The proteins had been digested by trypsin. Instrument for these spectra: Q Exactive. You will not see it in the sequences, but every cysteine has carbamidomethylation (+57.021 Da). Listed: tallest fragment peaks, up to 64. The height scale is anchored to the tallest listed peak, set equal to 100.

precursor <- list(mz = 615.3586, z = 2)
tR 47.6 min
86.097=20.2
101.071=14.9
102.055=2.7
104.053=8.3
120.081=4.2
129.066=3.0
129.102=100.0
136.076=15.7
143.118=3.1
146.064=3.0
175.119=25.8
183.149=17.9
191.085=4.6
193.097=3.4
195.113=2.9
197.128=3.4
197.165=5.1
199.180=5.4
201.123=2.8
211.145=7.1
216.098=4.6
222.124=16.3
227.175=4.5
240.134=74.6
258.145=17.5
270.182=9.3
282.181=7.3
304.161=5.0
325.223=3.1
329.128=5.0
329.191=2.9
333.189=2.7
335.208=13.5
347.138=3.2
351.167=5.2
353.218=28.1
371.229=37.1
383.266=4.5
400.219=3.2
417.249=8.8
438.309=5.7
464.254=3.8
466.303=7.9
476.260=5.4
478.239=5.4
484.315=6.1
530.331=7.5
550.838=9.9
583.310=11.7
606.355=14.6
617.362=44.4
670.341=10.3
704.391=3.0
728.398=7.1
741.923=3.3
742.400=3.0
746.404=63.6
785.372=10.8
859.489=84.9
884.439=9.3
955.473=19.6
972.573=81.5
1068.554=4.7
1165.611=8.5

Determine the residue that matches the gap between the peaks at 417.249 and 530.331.
Observed difference: 113.082. Matching residue: leucine or isoleucine (L/I). Residue mass: 113.084.

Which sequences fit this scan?
1. EKLLESLLER [99%]

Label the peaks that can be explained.
175.12 (y1); 304.16 (y2); 417.25 (y3); 530.33 (y4); 617.36 (y5); 746.40 (y6); 859.49 (y7); 972.57 (y8); 550.84 (y9 2+); 258.15 (b2); 371.23 (b3); 484.32 (b4); 400.22 (y3-NH3); 728.40 (y6-H2O); 240.13 (b2-H2O); 353.22 (b3-H2O); 466.30 (b4-H2O); 102.06 (a1); 606.36 (precursor-H2O 2+); 199.18 (internal LL-CO); 201.12 (internal SL); 227.18 (internal LL); 86.10 (immonium L/I)